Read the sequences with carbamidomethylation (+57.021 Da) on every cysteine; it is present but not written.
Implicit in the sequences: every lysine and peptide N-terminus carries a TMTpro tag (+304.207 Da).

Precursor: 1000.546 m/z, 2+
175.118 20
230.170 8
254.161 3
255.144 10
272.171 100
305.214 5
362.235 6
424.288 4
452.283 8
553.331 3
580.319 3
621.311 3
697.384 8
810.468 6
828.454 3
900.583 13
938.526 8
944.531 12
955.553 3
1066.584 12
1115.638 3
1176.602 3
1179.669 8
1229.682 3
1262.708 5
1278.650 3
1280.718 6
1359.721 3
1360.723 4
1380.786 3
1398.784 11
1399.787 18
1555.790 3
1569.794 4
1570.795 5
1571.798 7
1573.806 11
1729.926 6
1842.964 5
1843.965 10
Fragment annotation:
- y1, 175.118
- y2-H2O, 254.161
- y2-NH3, 255.144
- y2, 272.171
- intact tag, 305.214
- a1, 424.288
- b1, 452.283
- b2, 553.331
- y5, 621.311
- b4, 697.384
- b5, 810.468
- b6, 938.526
- b7, 1066.584
- b8, 1179.669
- b9-H2O, 1262.708
- b9, 1280.718
Best match: FTGSLQQLTVHPDPR
Est. probability: 99%
Modifications: only the fixed ones
Chemical formula: C83[13C]7H143N23[15N]2O26
Theoretical neutral mass: 1999.0812 Da
Explained intensity: 58%
Bond coverage: 11 of 14
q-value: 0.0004
Precursor neutral mass: 1999.077 Da
Probably mixed in: GPPGSAGAPGKDGLNGLPGPIGPPGPR, 3+, precursor 1000.23. Ions: y6 580.319, b7 828.454, y10 944.531, y15 1398.784

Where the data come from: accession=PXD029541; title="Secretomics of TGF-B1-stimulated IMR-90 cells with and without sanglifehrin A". Material from Homo sapiens was analysed. Experimental condition: strain: IMR-90; material: lung fibroblast culture supernatant (secretome); method: TMT multiplexed, Orbitrap Fusion Lumos; extract: tryptic peptides. The digesting enzyme was trypsin.